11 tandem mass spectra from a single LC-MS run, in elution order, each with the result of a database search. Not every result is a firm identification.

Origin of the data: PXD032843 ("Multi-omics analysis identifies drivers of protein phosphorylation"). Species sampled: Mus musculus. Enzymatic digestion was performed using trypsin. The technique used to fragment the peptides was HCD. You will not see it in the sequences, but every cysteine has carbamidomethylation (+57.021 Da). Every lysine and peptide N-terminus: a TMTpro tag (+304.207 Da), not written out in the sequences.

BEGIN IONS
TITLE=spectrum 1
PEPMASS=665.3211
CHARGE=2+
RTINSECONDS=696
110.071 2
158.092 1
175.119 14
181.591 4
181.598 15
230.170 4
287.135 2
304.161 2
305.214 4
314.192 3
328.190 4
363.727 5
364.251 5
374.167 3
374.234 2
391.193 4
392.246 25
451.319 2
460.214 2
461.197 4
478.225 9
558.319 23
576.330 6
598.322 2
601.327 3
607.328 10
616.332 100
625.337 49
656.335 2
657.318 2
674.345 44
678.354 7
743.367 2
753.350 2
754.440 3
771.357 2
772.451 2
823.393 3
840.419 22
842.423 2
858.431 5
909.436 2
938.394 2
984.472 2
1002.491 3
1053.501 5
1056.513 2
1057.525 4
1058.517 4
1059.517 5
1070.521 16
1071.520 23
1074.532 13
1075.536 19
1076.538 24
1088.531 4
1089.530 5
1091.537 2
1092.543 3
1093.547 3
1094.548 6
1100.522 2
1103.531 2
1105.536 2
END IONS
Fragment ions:
ion	m/z
y(1)	175.119
y(2)	304.161
y(3)	391.193
y(4)	478.225
y(6)	674.345
y(8)	938.394
b(1)	392.246
b(4)	753.350
y(1)-NH3	158.092
y(2)-NH3	287.135
y(3)-NH3	374.167
y(4)-H2O	460.214
y(4)-NH3	461.197
y(6)-H2O	656.335
y(6)-NH3	657.318
y(7)-H3PO4	743.367
y(8)-H3PO4	840.419
b(3)-H3PO4	558.319
b(5)-H3PO4	754.440
a(1)	364.251
p-H3PO4++	616.332
tag ion	305.214
Candidates, best first:
#1 SPS[+79.9663]PVSSER - 99%

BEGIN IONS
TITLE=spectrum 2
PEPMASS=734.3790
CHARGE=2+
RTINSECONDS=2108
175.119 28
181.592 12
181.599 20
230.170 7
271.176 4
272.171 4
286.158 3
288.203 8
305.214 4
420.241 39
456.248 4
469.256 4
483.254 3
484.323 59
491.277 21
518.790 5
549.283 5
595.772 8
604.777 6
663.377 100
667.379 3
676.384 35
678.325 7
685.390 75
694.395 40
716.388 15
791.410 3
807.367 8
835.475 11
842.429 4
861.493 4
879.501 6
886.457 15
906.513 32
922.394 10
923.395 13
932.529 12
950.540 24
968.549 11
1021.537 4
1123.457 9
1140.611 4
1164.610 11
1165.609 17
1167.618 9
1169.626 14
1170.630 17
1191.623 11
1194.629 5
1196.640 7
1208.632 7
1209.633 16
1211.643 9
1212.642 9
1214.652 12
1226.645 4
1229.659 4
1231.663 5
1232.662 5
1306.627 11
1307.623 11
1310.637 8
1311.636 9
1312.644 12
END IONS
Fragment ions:
ion	m/z
y(1)	175.119
y(2)	288.203
y(4)	484.323
b(1)	420.241
b(2)	491.277
b(4)	716.388
y(2)-NH3	271.176
y(8)-H3PO4	879.501
y(9)-H3PO4	950.540
b(6)-H3PO4	886.457
p-H3PO4++	685.390
tag ion	305.214
Candidates, best first:
#1 DAPQTS[+79.9663]PVLR - 95%

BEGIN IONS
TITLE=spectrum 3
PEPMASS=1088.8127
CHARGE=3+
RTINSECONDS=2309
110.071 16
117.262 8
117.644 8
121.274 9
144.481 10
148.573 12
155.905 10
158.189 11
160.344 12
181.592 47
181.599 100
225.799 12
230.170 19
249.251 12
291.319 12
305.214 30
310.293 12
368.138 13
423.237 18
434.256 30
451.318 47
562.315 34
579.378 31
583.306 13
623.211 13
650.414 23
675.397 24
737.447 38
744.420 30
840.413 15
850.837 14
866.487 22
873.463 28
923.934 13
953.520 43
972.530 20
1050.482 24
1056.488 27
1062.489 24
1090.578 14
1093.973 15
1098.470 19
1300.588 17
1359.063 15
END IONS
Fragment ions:
ion	m/z
y(1)	451.318
y(2)	579.378
y(3)	650.414
y(4)	737.447
y(5)	866.487
y(6)	953.520
y(7)	1090.578
b(1)	434.256
b(2)	562.315
b(3)	675.397
b(4)-H3PO4	744.420
b(5)-H3PO4	873.463
b(6)-H3PO4	972.530
Imm-H	110.071
tag ion	305.214
Candidates, best first:
#1 EQLS[+79.9663]EVEGSGEDDQGDDHSESAQK - 98%

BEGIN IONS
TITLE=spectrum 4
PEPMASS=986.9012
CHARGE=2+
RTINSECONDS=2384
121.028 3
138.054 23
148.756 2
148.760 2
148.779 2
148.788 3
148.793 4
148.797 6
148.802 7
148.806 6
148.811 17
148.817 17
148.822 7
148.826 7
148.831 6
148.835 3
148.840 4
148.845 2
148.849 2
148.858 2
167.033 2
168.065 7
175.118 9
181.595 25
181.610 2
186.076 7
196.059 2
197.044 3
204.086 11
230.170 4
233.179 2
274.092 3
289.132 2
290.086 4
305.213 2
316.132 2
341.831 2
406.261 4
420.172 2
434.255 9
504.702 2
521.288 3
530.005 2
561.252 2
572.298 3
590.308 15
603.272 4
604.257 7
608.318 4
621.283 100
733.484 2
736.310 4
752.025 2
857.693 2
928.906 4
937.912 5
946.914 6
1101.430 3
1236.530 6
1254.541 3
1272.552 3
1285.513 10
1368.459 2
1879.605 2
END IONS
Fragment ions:
ion	m/z
y(1)	175.118
y(5)	621.283
y(6)	736.310
y(9)	1101.430
y(11)	1285.513
b(1)	434.255
b(2)	521.288
y(2)-NH3	289.132
y(3)-NH3	420.172
y(5)-H2O	603.272
y(5)-NH3	604.257
b(3)-H3PO4	590.308
b(9)-H3PO4	1254.541
a(1)	406.261
p-H3PO4++	937.912
internal PSM	316.132
tag ion	305.213
Candidates, best first:
#1 ESS[+79.9663]PSSYDDPSMMR - 90%
#2 ESSPS[+79.9663]SYDDPSMMR - 10%

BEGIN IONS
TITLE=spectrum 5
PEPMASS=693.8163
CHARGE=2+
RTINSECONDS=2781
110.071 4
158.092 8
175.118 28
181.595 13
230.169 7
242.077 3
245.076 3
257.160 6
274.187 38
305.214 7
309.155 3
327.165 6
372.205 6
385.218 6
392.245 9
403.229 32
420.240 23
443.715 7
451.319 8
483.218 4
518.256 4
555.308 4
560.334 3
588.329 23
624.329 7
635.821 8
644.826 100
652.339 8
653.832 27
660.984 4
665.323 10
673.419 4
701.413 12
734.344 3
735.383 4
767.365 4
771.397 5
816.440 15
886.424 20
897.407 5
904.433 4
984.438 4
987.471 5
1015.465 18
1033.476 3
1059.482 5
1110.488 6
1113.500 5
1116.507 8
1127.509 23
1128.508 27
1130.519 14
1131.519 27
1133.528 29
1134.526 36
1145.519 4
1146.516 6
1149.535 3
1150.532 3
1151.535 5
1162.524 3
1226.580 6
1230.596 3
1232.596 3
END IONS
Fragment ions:
ion	m/z
y(1)	175.118
y(2)	274.187
y(3)	403.229
y(4)	518.256
y(5)	665.323
b(1)	392.245
b(2)	555.308
y(1)-NH3	158.092
y(2)-NH3	257.160
y(3)-H2O	385.218
y(6)-H3PO4	734.344
y(7)-H3PO4	897.407
b(3)-H3PO4	624.329
b(4)-H3PO4	771.397
b(5)-H3PO4	886.424
b(6)-H3PO4	1015.465
p-H3PO4++	644.826
internal DE	245.076
tag ion	305.214
Candidates, best first:
#1 SYS[+79.9663]FDEVR - 99%

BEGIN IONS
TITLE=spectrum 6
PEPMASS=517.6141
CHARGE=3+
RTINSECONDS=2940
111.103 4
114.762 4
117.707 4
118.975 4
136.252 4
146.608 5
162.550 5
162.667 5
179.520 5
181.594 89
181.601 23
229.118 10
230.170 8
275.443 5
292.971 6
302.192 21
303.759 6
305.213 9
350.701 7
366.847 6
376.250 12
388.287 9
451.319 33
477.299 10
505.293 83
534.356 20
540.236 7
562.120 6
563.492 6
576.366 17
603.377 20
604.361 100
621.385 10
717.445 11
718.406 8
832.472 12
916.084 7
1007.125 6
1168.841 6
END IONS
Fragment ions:
ion	m/z
y(1)	451.319
b(1)	376.250
b(2)	505.293
b(3)	604.361
b(4)	717.445
b(5)	832.472
y(2)-H3PO4	534.356
y(3)-H3PO4	621.385
a(2)	477.299
a(3)	576.366
internal EV	229.118
tag ion	305.213
Candidates, best first:
#1 AEVLDST[+79.9663]K - 85%
#2 AEVLDS[+79.9663]TK - 15%

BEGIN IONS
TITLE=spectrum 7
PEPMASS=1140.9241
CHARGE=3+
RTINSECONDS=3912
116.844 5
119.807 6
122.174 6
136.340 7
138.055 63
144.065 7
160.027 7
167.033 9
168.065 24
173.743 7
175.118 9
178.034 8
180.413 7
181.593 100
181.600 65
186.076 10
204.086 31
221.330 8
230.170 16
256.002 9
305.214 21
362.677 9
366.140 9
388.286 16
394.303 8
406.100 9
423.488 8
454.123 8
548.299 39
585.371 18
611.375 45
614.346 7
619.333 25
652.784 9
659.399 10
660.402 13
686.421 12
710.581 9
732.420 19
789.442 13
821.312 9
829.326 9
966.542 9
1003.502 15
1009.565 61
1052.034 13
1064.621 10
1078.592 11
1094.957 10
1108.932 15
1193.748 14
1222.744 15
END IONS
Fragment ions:
ion	m/z
y(1)	175.118
y(5)	585.371
y(6)	686.421
y(9)	1009.565
b(2)	548.299
b(3)	619.333
b(4)	732.420
b(5)	789.442
b(6)++	611.375
y(10)-H3PO4	1078.592
tag ion	305.214
Candidates, best first:
#1 QDAIGKPPPSSTSAGNQS[+79.9663]PPETPVLTR - 80%
#2 another sequence or form - 20%

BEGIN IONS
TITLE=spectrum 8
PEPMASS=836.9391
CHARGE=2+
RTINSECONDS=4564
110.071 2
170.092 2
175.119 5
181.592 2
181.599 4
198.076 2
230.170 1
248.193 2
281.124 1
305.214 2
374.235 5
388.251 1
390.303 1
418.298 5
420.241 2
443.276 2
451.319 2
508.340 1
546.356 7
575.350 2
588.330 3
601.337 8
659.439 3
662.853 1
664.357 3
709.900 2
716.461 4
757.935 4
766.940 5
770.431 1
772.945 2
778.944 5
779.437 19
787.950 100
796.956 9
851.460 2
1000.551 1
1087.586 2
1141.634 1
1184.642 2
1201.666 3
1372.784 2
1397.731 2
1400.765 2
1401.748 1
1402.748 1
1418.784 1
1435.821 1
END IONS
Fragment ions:
ion	m/z
y(1)	175.119
y(5)	575.350
y(7)	851.460
y(10)	1201.666
y(10)++	601.337
y(9)-NH3	1087.586
y(10)-NH3	1184.642
b(6)-H3PO4	1000.551
p-H3PO4++	787.950
tag ion	305.214
Candidates, best first:
#1 S[+79.9663]PPRFELSSLR - 90%

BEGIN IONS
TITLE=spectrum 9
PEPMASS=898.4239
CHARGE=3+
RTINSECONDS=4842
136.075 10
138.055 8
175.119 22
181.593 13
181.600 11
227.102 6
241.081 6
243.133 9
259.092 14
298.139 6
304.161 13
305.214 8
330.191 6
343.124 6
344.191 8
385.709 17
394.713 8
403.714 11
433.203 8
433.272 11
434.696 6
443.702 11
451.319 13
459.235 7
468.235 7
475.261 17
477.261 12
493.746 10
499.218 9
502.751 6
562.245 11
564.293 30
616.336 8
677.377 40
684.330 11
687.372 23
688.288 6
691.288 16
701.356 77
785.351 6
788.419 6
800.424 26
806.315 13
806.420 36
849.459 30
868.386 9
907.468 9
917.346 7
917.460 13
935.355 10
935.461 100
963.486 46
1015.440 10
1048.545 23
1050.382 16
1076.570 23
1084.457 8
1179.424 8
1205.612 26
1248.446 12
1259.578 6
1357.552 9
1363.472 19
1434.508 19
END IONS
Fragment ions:
ion	m/z
y(1)	175.119
y(4)	475.261
y(6)	701.356
y(7)	800.424
y(8)	963.486
y(9)	1076.570
y(10)	1205.612
b(1)	433.272
b(4)	785.351
b(6)	1015.440
y(6)-NH3	684.330
b(3)-H3PO4	616.336
b(4)-H3PO4	687.372
b(5)-H3PO4	788.419
b(5)-H2O	868.386
b(6)-H3PO4	917.460
b(7)-H2O	1084.457
b(10)-H2O	1357.552
internal PEA	298.139
Imm-Y	136.075
tag ion	305.214
Candidates, best first:
#1 QNS[+79.9663]ATESADSIEIYVPEAQTR - 99%

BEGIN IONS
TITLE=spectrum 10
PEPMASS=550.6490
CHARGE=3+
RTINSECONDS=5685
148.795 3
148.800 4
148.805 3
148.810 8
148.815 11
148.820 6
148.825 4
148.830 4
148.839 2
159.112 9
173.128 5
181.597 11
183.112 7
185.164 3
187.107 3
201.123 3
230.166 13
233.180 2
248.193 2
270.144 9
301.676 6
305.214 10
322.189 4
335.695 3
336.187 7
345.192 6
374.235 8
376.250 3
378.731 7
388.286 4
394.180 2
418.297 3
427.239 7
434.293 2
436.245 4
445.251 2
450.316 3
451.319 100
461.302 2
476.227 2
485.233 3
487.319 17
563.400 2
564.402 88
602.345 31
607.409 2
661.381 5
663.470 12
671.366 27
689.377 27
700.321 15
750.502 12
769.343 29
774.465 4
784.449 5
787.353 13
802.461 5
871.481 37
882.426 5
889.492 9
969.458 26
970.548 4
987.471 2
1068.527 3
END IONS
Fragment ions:
ion	m/z
y(1)	451.319
y(2)	564.402
y(3)	663.470
y(4)	750.502
b(3)	700.321
b(4)	787.353
b(6)	987.471
y(1)-NH3	434.293
b(2)-H3PO4	487.319
b(3)-H3PO4	602.345
b(4)-H3PO4	689.377
b(4)-H2O	769.343
b(5)-H3PO4	802.461
b(5)-H2O	882.426
b(6)-H3PO4	889.492
b(6)-H2O	969.458
b(7)-H2O	1068.527
internal SV-CO	159.112
internal SL-CO	173.128
internal SL-H2O	183.112
internal SV	187.107
internal SL	201.123
tag ion	305.214
Candidates, best first:
#1 S[+79.9663]IDSLSVLK - 99%

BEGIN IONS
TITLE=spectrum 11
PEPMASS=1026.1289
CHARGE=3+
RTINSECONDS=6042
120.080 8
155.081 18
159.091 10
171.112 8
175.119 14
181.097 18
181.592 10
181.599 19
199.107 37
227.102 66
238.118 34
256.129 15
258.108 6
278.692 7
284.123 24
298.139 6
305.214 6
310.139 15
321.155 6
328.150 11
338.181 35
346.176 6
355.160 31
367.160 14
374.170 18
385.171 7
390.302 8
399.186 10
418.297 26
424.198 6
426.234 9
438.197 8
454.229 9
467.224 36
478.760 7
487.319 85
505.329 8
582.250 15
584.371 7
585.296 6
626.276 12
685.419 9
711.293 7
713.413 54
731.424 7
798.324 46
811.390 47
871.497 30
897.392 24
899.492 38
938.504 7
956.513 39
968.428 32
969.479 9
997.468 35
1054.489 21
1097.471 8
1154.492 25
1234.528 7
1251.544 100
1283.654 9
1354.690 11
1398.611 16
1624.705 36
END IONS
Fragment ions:
ion	m/z
y(1)	175.119
y(2)	338.181
y(3)	467.224
y(4)	582.250
y(5)	711.293
y(6)	798.324
y(7)	897.392
y(8)	968.428
y(9)	1097.471
y(10)	1154.492
y(11)	1251.544
y(11)++	626.276
y(12)	1398.611
y(14)	1624.705
b(1)	418.297
b(2)	585.296
b(4)	811.390
b(5)	997.468
b(6)	1054.489
y(2)-NH3	321.155
y(11)-NH3	1234.528
b(2)-H3PO4	487.319
b(3)-H3PO4	584.371
b(4)-H3PO4	713.413
b(5)-H3PO4	899.492
b(6)-H3PO4	956.513
b(9)-H3PO4	1283.654
b(10)-H3PO4	1354.690
a(1)	390.302
a(5)	969.479
internal GP	155.081
internal AV	171.112
internal PT-H2O	181.097
internal PT	199.107
internal PE	227.102
internal GPT-H2O	238.118
internal GPT	256.129
internal GEA	258.108
internal PGE	284.123
internal EAP	298.139
internal PTE-H2O	310.139
internal PTE	328.150
internal PGEA	355.160
internal PEF	374.170
internal GPTE	385.171
internal PTEA	399.186
internal PGEAV	454.229
Imm-F	120.080
Imm-W	159.091
tag ion	305.214
Candidates, best first:
#1 LS[+79.9663]PEWGPTEAPEFPGEAVSEDEYR - 99%